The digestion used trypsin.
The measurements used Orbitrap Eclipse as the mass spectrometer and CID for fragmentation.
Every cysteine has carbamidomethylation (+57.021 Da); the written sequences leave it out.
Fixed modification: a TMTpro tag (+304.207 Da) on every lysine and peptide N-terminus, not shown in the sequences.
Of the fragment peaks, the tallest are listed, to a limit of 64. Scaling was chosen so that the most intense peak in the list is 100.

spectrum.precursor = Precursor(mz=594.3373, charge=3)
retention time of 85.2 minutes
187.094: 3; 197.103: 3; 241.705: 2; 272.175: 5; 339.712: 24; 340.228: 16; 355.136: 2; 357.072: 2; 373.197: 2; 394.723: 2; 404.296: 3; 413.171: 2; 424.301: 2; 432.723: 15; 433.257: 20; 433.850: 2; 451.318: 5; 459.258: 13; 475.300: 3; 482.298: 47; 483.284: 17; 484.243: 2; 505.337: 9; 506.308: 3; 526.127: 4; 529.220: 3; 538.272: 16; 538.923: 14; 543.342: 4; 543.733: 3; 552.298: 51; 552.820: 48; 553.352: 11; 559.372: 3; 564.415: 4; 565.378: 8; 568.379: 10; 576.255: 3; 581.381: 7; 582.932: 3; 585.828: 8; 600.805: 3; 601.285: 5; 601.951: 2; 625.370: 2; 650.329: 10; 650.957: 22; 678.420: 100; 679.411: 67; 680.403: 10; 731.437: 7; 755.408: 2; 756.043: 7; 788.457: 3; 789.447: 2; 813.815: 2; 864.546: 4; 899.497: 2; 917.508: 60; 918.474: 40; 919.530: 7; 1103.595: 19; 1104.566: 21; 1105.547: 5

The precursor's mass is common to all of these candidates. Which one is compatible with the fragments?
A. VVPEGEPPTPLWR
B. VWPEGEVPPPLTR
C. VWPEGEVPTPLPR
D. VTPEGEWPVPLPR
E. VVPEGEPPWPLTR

Option D, VTPEGEWPVPLPR.

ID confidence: 0.99
Peak identities:
678.420: y6
917.508: b6
482.298: y4
339.712: y6^2
1103.595: b7
505.337: b2
731.437: b4
581.381: y5
272.175: y2
864.546: y7
788.457: b5
404.296: b1
413.171: PEGE internal
789.447: b5 M+1
899.497: b6-H2O